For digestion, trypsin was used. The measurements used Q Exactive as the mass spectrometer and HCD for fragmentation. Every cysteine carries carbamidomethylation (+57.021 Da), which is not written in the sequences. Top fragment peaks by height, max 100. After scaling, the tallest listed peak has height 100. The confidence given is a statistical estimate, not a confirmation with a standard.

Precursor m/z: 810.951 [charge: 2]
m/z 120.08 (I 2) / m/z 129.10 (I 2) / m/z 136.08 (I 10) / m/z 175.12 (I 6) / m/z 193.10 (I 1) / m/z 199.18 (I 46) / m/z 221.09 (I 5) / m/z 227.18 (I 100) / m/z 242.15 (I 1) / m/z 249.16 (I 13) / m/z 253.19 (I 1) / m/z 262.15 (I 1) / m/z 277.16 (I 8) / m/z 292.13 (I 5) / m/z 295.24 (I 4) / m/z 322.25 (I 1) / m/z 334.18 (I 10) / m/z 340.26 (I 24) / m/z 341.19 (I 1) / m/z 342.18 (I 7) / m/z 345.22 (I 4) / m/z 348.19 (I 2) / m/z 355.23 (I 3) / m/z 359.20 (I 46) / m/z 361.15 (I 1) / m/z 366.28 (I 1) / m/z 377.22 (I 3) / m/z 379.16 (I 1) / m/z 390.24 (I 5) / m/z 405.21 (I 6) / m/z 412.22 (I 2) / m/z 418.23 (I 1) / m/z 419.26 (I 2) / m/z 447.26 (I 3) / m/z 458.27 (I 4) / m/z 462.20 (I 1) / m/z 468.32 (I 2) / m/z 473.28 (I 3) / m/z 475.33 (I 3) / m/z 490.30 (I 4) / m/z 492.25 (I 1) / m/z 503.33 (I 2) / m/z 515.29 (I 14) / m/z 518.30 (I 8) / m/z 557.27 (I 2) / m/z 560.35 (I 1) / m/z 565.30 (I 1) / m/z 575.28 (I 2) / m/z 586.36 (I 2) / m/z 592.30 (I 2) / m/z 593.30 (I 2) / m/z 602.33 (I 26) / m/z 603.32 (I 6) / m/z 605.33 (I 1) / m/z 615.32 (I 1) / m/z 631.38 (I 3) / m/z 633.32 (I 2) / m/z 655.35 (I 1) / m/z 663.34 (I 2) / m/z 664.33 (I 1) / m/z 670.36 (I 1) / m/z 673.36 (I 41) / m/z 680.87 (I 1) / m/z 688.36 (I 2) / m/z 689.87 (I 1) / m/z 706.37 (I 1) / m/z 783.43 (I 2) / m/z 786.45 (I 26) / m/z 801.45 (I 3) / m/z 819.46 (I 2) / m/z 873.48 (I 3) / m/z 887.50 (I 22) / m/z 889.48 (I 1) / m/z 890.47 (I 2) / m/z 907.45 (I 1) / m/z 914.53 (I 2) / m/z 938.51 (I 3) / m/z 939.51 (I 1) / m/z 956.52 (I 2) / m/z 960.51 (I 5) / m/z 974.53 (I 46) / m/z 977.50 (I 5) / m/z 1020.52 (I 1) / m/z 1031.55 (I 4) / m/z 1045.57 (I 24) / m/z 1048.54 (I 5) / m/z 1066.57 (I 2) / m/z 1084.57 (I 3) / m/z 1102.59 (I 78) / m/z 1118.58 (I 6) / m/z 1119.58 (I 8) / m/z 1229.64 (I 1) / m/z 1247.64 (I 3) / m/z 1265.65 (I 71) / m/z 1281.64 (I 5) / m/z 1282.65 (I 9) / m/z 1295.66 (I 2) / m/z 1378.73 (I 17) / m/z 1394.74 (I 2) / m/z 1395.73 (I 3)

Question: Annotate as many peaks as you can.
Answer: 175.12: y(1)+ +R | 262.15: y(2)+ +S | 359.20: y(3)+ +P | 458.27: y(4)+ +V | 515.29: y(5)+ +G | 602.33: y(6)+ +S | 673.36: y(7)+ +A | 786.45: y(8)+ +L | 887.50: y(9)+ +T | 974.53: y(10)+ +S | 1394.74: y(13)+ +YRT | 227.18: b(2)+ +LI | 390.24: b(3)+ +Y | 341.19: y(3)-H2O+ | 342.18: y(3)-NH3+ | 655.35: y(7)-H2O+ | 956.52: y(10)-H2O+ | 199.18: a(2)+ | 249.16: internal IY-CO | 277.16: internal IY | 136.08: imm(Y)

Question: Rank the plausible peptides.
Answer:
#1 LIYRTSTLASGVPSR - fairly confident

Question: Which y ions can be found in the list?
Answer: y1, y2, y3, y4, y5, y6, y7, y8, y9, y10 and y13.

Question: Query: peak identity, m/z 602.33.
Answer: m/z 602.33 is due to y(6)+, that is, the last 6 residues (SGVPSR), charge 1+.

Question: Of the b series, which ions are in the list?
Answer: b2 and b3.